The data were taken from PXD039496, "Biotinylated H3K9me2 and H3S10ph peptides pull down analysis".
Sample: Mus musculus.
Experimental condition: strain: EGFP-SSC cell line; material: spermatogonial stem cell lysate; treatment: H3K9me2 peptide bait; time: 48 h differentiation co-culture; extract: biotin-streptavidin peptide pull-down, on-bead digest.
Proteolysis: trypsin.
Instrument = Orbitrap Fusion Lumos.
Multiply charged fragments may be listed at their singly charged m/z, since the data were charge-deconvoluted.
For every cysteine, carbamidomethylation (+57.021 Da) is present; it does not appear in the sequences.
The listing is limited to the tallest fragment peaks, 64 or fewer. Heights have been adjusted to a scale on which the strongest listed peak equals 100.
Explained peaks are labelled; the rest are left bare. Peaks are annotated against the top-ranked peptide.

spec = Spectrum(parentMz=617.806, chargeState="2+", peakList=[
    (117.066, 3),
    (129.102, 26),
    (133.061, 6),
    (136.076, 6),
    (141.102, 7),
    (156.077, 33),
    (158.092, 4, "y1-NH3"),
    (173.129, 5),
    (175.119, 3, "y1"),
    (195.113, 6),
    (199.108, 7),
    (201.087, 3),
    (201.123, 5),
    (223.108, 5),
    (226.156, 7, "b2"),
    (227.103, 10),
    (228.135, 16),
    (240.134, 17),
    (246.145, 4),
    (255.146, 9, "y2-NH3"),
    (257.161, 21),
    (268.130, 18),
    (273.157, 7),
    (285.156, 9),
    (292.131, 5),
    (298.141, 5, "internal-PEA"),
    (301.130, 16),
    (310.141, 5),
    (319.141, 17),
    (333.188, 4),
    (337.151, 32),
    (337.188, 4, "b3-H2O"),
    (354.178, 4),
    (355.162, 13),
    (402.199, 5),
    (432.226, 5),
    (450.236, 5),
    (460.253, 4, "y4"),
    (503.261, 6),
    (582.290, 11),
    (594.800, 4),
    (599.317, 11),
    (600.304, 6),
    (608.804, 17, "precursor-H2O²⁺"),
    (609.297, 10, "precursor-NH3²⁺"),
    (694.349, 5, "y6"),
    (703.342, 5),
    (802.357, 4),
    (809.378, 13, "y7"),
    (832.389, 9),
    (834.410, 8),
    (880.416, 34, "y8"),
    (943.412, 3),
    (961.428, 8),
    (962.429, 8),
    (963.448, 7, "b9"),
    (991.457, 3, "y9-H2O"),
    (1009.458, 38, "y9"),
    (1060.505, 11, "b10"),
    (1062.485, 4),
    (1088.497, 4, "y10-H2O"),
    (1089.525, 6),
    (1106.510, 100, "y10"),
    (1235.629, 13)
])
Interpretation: KPEAS(fo)SFSTPR
ID confidence: favoured
Not ruled out: KPEASSFST(fo)PR (outside chance)